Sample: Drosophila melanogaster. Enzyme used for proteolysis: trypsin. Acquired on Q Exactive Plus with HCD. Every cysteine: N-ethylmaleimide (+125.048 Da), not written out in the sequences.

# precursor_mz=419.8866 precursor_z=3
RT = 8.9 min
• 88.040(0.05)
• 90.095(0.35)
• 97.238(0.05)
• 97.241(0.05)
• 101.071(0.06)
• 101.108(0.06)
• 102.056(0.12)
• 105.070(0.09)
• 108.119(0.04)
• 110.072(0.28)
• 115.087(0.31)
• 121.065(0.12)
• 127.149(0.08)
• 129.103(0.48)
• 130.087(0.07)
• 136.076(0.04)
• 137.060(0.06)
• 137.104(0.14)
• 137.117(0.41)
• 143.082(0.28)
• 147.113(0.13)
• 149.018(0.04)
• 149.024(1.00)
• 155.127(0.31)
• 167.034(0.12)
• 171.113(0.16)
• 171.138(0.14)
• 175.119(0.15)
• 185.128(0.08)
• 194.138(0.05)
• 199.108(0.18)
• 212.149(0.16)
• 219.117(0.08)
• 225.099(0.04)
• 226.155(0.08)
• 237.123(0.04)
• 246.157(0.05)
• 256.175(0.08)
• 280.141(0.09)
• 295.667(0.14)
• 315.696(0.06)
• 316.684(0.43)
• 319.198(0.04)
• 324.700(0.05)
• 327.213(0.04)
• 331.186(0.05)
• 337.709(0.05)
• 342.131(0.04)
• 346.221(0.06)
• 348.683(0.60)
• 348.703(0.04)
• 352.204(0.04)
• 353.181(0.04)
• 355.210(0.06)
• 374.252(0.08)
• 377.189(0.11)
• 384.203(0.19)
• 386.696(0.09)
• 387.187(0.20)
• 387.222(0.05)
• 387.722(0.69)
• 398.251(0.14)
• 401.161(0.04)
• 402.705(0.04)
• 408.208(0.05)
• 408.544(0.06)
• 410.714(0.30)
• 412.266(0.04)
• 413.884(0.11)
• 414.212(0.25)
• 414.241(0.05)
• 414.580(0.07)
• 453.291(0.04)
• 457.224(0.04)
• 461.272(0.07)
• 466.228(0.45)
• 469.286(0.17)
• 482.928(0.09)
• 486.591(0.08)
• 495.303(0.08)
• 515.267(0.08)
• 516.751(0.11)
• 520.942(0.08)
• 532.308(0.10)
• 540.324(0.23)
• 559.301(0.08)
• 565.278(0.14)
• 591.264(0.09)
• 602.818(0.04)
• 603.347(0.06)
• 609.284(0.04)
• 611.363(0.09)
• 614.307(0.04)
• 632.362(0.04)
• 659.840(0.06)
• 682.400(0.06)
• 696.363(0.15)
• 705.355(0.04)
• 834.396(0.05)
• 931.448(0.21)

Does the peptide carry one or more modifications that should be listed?
Nope.

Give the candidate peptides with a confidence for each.
KPTPEDSEKAR (confident)

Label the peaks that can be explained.
y1	175.119
y2	246.157
y3	374.252
y5++	295.667
y6	705.355
y6++	353.181
y7	834.396
y8	931.448
y8++	466.228
y9++	516.751
y10++	565.278
y10+++	377.189
b2	226.155
y8-H2O++	457.224
a1	101.108
precursor-H2O+++	413.884
precursor-NH3+++	414.212
imm. D	88.040
imm. E	102.056